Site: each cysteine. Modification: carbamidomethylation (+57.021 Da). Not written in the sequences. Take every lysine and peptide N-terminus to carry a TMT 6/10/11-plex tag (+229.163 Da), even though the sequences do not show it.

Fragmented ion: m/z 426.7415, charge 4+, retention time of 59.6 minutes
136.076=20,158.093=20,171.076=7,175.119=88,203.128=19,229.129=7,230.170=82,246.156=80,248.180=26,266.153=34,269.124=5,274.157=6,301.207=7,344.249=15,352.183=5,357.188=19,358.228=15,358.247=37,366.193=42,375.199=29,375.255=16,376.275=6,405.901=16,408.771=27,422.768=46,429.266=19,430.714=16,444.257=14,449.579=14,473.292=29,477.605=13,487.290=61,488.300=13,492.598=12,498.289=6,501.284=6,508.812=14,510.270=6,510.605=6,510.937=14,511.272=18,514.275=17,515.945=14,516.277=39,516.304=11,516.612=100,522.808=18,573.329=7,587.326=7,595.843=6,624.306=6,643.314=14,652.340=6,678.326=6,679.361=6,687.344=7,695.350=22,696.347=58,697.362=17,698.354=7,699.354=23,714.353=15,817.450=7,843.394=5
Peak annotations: 158.093 is y1-NH3, 175.119 is y1, 229.129 is y2-NH3, 230.170 is cleaved tag, 246.156 is y2, 266.153 is y4(2+), 357.188 is y3-H2O, 358.228 is b1, 358.247 is b2(2+), 366.193 is y6(2+), 375.199 is y3, 422.768 is b3(2+), 430.714 is y7(2+), 449.579 is y9(3+), 487.290 is b4(2+), 514.275 is y4-NH3, 522.808 is b5(2+), 587.326 is b6(2+), 643.314 is y5-NH3, 714.353 is y6-NH3, 843.394 is y7-NH3
Best hit: QKEEAEREAR 0.99
Modified residues: only the fixed ones; Chemical formula: C65[13C]8H124N20[15N]2O24; Theoretical neutral mass: 1702.9368 Da; Precursor neutral mass: 1702.937 Da

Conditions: The sample under study is from Homo sapiens. Proteolysis: trypsin. Precursors were fragmented using HCD; instrument: Q Exactive.